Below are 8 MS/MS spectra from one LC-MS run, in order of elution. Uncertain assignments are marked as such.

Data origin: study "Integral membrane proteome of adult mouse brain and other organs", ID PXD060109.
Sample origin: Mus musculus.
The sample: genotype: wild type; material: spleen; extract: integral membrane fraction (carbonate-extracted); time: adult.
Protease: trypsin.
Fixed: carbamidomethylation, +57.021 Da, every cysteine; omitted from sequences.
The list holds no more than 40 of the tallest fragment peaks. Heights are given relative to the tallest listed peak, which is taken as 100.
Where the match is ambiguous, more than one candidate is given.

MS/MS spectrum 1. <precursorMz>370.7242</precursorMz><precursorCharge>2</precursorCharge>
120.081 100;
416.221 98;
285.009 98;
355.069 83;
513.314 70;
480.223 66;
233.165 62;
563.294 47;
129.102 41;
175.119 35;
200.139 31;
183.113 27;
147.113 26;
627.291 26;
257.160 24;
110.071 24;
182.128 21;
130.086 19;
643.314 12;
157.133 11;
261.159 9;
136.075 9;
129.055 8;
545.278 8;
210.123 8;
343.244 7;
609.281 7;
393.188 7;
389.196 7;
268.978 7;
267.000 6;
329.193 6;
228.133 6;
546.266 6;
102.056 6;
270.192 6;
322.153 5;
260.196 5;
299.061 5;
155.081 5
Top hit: not identified
Measured neutral mass: 739.434 Da

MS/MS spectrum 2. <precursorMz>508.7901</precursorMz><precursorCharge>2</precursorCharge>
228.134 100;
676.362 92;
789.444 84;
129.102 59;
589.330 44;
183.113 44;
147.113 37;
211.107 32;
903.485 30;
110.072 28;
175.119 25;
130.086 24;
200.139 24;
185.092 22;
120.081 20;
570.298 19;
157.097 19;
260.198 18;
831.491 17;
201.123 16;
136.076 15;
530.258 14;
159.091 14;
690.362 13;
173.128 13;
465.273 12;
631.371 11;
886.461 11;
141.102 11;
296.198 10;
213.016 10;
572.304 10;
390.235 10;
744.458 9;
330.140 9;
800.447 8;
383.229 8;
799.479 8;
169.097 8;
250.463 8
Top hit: LNLSSNQLK
Probability: 90%
Other candidates: INSLNQSIK, 5%
Another sequence also explains some of the peaks.
Modified residues: none
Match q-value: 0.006
Measured neutral mass: 1015.566 Da
Residues the ladder does not order: S5-Q7
Fragment annotation for the first candidate:
228.134 100 (b2);
676.362 92 (y6);
789.444 84 (y7);
129.102 59 (y1-H2O);
589.330 44 (y5);
183.113 44 (internal LS-H2O);
147.113 37 (y1);
211.107 32 (b2-NH3);
903.485 30 (y8);
110.072 28 (unknown);
175.119 25 (unknown);
130.086 24 (y1-NH3);
200.139 24 (a2);
185.092 22 (unknown);
120.081 20 (unknown);
570.298 19 (unknown);
157.097 19 (unknown);
260.198 18 (y2);
831.491 17 (unknown);
201.123 16 (internal LS);
136.076 15 (unknown);
530.258 14 (unknown);
159.091 14 (unknown);
690.362 13 (unknown);
173.128 13 (internal LS-CO);
465.273 12 (unknown);
631.371 11 (unknown);
886.461 11 (y8-NH3);
141.102 11 (unknown);
296.198 10 (unknown);
213.016 10 (unknown);
572.304 10 (y5-NH3);
390.235 10 (unknown);
744.458 9 (unknown);
330.140 9 (internal SNQ);
800.447 8 (unknown);
383.229 8 (unknown);
799.479 8 (unknown);
169.097 8 (unknown);
250.463 8 (unknown)

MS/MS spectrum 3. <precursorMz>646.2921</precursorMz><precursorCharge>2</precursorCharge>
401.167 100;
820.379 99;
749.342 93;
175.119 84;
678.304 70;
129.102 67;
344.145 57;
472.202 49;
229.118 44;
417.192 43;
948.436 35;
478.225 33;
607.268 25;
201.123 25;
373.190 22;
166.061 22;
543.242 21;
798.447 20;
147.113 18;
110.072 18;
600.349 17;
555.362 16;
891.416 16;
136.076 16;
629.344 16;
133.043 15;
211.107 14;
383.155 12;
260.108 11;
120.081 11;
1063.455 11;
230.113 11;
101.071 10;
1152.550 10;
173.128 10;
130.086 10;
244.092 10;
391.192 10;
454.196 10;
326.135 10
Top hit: not identified
Measured neutral mass: 1290.570 Da

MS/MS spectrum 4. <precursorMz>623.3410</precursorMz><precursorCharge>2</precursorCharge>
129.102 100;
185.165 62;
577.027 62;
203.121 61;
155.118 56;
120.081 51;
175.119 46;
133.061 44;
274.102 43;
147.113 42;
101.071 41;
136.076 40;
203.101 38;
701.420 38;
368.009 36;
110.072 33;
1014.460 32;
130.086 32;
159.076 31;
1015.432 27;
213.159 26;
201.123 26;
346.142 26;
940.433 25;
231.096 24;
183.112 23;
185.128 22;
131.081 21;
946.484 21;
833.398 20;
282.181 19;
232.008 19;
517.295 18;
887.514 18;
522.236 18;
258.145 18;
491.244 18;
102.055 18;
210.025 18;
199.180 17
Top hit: TEQSVALLEQK
Probability: 75%
Other candidates: something unlisted, 25%
Measured neutral mass: 1244.667 Da
Fragment annotation:
129.102 100 (y1-H2O);
185.165 62 (unknown);
577.027 62 (unknown);
203.121 61 (unknown);
155.118 56 (unknown);
120.081 51 (unknown);
175.119 46 (unknown);
133.061 44 (unknown);
274.102 43 (unknown);
147.113 42 (y1);
101.071 41 (Q immonium);
136.076 40 (unknown);
203.101 38 (a2);
701.420 38 (y6);
368.009 36 (unknown);
110.072 33 (unknown);
1014.460 32 (unknown);
130.086 32 (y1-NH3);
159.076 31 (unknown);
1015.432 27 (unknown);
213.159 26 (unknown);
201.123 26 (unknown);
346.142 26 (unknown);
940.433 25 (unknown);
231.096 24 (b2);
183.112 23 (unknown);
185.128 22 (unknown);
131.081 21 (unknown);
946.484 21 (unknown);
833.398 20 (unknown);
282.181 19 (unknown);
232.008 19 (unknown);
517.295 18 (y4);
887.514 18 (y8);
522.236 18 (unknown);
258.145 18 (y2-NH3);
491.244 18 (unknown);
102.055 18 (E immonium);
210.025 18 (unknown);
199.180 17 (unknown)

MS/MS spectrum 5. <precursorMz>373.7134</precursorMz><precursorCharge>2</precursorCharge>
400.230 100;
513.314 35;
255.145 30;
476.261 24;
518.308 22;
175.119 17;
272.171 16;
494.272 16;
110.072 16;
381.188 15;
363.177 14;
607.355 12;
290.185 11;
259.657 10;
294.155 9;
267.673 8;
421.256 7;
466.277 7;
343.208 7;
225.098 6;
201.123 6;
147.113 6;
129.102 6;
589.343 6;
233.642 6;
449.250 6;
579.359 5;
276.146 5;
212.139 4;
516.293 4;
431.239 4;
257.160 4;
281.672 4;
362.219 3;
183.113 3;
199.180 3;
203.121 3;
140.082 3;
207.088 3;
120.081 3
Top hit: no peptide assigned
Measured neutral mass: 745.412 Da

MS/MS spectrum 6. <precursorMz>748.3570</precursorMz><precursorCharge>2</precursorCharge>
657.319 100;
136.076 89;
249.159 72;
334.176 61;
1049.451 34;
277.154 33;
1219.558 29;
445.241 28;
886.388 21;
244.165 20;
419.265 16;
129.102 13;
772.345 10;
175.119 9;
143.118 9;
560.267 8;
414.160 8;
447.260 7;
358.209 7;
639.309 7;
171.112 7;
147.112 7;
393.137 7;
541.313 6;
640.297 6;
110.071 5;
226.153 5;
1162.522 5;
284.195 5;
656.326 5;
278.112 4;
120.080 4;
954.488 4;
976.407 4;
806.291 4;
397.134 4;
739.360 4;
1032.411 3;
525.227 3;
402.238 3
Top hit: not identified
Measured neutral mass: 1494.699 Da

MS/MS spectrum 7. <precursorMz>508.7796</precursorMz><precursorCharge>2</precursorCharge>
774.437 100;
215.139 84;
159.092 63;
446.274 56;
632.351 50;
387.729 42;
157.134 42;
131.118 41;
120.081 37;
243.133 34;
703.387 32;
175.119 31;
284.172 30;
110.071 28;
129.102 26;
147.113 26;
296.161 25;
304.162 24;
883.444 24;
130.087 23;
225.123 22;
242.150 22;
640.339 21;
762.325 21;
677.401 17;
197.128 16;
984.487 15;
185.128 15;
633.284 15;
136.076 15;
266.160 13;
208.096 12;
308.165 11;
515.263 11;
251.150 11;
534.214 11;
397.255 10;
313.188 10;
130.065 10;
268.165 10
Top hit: ELAAWGTLR
Probability: 90%
Modified residues: none
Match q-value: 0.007
Measured neutral mass: 1015.545 Da
Residues the ladder does not order: E1-L2, G6-L8
Fragment annotation:
774.437 100 (y7);
215.139 84 (a2);
159.092 63 (W immonium);
446.274 56 (y4);
632.351 50 (y5);
387.729 42 (unknown);
157.134 42 (internal LA-CO);
131.118 41 (unknown);
120.081 37 (unknown);
243.133 34 (b2);
703.387 32 (y6);
175.119 31 (y1);
284.172 30 (unknown);
110.071 28 (unknown);
129.102 26 (unknown);
147.113 26 (unknown);
296.161 25 (b3-H2O);
304.162 24 (unknown);
883.444 24 (unknown);
130.087 23 (unknown);
225.123 22 (b2-H2O);
242.150 22 (unknown);
640.339 21 (unknown);
762.325 21 (unknown);
677.401 17 (unknown);
197.128 16 (unknown);
984.487 15 (unknown);
185.128 15 (internal LA);
633.284 15 (unknown);
136.076 15 (unknown);
266.160 13 (unknown);
208.096 12 (unknown);
308.165 11 (y5-NH3++);
515.263 11 (unknown);
251.150 11 (unknown);
534.214 11 (unknown);
397.255 10 (unknown);
313.188 10 (unknown);
130.065 10 (unknown);
268.165 10 (unknown)
Probably mixed in: LQALDTGWNELHK, 3+, precursor 508.93. Ions: y1 (147.113), b2 (242.150), y2 (284.172), b3 (313.188), y3 (397.255), y5 (640.339), y7 (883.444), y8 (984.487)

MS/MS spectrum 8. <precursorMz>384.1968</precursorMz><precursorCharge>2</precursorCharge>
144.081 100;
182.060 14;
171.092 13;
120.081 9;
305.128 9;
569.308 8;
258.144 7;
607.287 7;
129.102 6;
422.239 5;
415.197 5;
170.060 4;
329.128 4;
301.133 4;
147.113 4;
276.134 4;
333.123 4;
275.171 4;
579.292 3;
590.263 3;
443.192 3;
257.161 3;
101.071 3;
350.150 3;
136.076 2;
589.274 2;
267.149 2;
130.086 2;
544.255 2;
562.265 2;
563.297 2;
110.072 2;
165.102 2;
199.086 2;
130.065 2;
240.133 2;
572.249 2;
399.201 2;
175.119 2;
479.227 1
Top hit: GFGAM(ox)LR
Probability: 30%
Other candidates: something unlisted, 70%
Measured neutral mass: 766.379 Da
Fragment annotation:
144.081 100 (unknown);
182.060 14 (unknown);
171.092 13 (unknown);
120.081 9 (F immonium);
305.128 9 (unknown);
569.308 8 (unknown);
258.144 7 (unknown);
607.287 7 (unknown);
129.102 6 (unknown);
422.239 5 (unknown);
415.197 5 (unknown);
170.060 4 (unknown);
329.128 4 (unknown);
301.133 4 (unknown);
147.113 4 (unknown);
276.134 4 (unknown);
333.123 4 (unknown);
275.171 4 (unknown);
579.292 3 (unknown);
590.263 3 (unknown);
443.192 3 (unknown);
257.161 3 (unknown);
101.071 3 (unknown);
350.150 3 (unknown);
136.076 2 (unknown);
589.274 2 (unknown);
267.149 2 (unknown);
130.086 2 (unknown);
544.255 2 (unknown);
562.265 2 (unknown);
563.297 2 (y5);
110.072 2 (unknown);
165.102 2 (unknown);
199.086 2 (unknown);
130.065 2 (unknown);
240.133 2 (unknown);
572.249 2 (unknown);
399.201 2 (unknown);
175.119 2 (y1);
479.227 1 (unknown)